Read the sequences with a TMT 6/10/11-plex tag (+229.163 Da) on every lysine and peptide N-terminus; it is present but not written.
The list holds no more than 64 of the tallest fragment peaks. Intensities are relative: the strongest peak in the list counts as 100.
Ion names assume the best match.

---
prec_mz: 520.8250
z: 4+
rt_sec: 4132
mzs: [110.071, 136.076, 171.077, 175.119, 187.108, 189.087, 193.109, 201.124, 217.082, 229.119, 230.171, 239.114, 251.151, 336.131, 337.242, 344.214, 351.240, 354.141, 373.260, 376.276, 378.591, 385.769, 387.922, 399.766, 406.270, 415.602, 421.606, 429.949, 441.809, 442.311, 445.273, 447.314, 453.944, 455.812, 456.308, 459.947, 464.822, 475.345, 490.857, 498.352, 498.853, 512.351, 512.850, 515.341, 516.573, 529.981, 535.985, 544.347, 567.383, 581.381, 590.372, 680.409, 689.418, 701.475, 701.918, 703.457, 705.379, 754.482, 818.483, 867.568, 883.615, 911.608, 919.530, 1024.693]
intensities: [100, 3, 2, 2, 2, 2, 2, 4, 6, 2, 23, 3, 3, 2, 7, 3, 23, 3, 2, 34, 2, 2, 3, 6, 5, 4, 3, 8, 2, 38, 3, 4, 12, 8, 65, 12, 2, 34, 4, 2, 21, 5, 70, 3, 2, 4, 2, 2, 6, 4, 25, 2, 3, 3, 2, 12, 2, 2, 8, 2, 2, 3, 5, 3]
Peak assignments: 376.276: y1 +K | 475.345: y2 +V | 590.372: y3 +D | 703.457: y4 +L | 818.483: y5 +D | 919.530: y6 +T | 344.214: b1 +N | 701.475: b2 +K | 351.240: b2++ | 399.766: b3++ +P | 911.608: b4 +I | 456.308: b4++ | 1024.693: b5 +L | 512.850: b5++ | 581.381: b6++ +H | 387.922: b6+++ | 421.606: b7+++ +T | 689.418: b8++ +D | 459.947: b8+++ | 535.985: b10+++ +LD | 680.409: b8-H2O++ | 883.615: a4 | 516.573: parent-NH3++++ | 189.087: int(TD-CO) | 201.124: int(DL-CO) | 217.082: int(TD) | 229.119: int(DL) | 239.114: int(HT) | 251.151: int(LH) | 336.131: int(HTD-H2O) | 354.141: int(HTD) | 110.071: immonium H | 230.171: cleaved tag
Candidate: NKPILHTDLDVK
Chance of being right: 99%
Modified residues: only the fixed ones | Theoretical neutral mass: 2079.2661 Da | Explained intensity: 74% | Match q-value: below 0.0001 | Source protein: CCR4-NOT transcription complex subunit 1 (CNOT1, A5YKK6) | Precursor neutral mass: 2079.271 Da

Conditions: Sample from Homo sapiens. Experimental condition: strain: HUDEP2; material: cells; mixed conditions: wild type and HBB knockout. The digestion used trypsin. The instrument was LTQ Orbitrap, and the fragmentation method was HCD.